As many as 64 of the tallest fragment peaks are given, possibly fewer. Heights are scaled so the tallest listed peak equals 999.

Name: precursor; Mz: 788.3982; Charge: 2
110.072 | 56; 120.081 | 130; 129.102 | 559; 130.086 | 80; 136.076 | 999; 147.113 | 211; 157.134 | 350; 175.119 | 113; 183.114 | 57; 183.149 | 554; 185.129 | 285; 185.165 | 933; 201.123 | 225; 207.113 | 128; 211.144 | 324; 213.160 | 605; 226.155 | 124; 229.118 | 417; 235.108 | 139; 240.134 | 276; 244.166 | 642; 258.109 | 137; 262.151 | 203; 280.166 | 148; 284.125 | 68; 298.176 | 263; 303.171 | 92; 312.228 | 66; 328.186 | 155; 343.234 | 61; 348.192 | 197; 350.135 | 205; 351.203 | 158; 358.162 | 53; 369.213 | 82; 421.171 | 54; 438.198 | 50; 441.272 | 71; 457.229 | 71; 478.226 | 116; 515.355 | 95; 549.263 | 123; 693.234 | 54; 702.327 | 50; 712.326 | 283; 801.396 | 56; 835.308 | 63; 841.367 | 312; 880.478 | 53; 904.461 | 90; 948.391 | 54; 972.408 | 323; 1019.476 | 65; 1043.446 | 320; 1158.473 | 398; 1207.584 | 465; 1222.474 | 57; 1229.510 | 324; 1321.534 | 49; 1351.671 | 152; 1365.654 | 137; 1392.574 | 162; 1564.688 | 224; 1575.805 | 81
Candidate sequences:
#1 PLSAPDDSYDAALLK, probability 0.90
PTMs: none | Theoretical neutral mass: 1574.7828 Da | Error: -0.6 ppm | Explained intensity: 35% | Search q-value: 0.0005 | Order not shown by the fragments: P1-L2, P5-D7, S8-D10, A11-L14
Peak assignments: 129.102 -> y1-18, 130.086 -> y1-17, 136.076 -> imm(Y), 147.113 -> y1, 183.149 -> a2, 211.144 -> b2, 258.109 -> internal DAA, 280.166 -> b3-18, 284.125 -> internal APD, 298.176 -> b3, 350.135 -> internal YDA, 351.203 -> b4-18, 369.213 -> b4, 421.171 -> internal YDAA, 515.355 -> y5, 693.234 -> internal PDDSYD, 880.478 -> y8, 1207.584 -> y11, 1365.654 -> y13

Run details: The study's record names Spodoptera frugiperda and Trichoplusia ni. Sample conditions: strain: Sf21; material: cells; extract: tryptic peptides, high pH reversed-phase prefractionated; method: MaxQuant Andromeda peak list, HCD FTMS. Proteins were proteolysed with trypsin. Peaks come from MaxQuant's processed lists, in which most multiply charged fragments are given as 1+.